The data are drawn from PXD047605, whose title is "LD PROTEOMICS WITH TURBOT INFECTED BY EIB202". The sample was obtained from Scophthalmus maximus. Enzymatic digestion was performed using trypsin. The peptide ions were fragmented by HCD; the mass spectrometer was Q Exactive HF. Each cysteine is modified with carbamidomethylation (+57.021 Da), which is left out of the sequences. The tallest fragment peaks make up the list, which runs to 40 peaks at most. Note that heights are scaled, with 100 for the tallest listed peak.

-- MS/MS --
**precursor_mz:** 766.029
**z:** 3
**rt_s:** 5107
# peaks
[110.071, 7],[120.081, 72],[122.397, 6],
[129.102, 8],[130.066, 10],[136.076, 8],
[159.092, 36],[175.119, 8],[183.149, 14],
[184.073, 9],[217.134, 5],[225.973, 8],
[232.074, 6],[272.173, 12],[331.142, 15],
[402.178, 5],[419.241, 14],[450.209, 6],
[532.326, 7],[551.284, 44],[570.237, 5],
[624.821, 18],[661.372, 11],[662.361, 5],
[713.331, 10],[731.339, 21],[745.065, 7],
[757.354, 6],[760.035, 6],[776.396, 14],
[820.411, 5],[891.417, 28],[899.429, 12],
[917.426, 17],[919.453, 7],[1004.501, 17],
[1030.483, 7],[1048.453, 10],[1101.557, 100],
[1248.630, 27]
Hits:
- CAVALDTWMFPLDDEIFPR, 0.99
PTMs: only the fixed ones
Formula: C105H154N24O30S2
Calculated monoisotopic mass: 2295.0704 Da
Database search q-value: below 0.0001
Observed mass: 2295.065 Da
Peak assignments:
F immonium	120.081
W immonium	159.092
y1	175.119
b2	232.074
y2	272.173
b3	331.142
b4	402.178
y3	419.241
y4	532.326
y9^2	551.284
internal PLDDE	570.237
y10^2	624.821
y5	661.372
b7-H2O	713.331
b7	731.339
precursor-H2O^3	760.035
y6	776.396
y7	891.417
b8	917.426
y8	1004.501
b9	1048.453
y9	1101.557
y10	1248.630